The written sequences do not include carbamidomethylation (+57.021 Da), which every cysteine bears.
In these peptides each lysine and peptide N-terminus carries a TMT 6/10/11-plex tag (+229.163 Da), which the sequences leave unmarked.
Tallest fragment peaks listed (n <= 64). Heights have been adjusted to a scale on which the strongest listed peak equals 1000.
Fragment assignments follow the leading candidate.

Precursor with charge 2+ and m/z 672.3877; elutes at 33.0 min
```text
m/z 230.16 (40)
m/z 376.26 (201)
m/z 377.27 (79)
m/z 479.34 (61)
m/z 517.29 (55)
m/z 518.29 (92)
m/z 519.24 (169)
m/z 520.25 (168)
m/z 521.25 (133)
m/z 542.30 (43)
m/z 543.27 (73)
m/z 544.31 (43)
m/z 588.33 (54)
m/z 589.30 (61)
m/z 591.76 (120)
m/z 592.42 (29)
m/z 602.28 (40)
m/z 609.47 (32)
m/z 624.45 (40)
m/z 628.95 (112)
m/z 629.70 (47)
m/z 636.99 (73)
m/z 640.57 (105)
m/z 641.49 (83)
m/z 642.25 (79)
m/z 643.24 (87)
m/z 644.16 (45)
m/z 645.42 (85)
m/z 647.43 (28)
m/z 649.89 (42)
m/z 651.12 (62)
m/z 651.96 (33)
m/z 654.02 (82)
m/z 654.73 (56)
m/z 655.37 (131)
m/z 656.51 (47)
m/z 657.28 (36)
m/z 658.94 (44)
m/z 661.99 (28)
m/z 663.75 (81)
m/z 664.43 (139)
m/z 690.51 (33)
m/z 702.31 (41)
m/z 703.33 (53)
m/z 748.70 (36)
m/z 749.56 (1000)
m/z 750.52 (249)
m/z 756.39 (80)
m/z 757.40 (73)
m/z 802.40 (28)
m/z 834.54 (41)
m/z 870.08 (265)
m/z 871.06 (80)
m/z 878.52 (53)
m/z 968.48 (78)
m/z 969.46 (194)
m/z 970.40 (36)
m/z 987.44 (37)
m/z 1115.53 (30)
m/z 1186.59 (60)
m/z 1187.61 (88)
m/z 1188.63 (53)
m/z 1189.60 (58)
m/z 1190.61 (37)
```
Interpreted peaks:
376.26  y1 +K
588.33  y3 +PD
702.31  y4 +N
543.27  b4
756.39  b6 +VN
969.46  y7-NH3
624.45  b5-H2O
970.40  y7-NH3 13C
Top hit: GANAVNPDK
Certainty: almost certain
PTMs: only the fixed ones | Theoretical neutral mass: 1342.7611 Da | Precursor error: -0.2 ppm | Explained intensity: 12% | Bonds covered: 4 of 8 | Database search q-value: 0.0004 | Protein's organism: Mus musculus

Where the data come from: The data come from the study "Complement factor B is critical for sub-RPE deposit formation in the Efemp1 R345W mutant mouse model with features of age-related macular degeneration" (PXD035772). Organism(s): Mus musculus. Digested with trypsin. MS2 spectra: CID, acquired on Orbitrap Fusion Lumos. Fragments were measured at unit resolution, so match them within 0.5 m/z.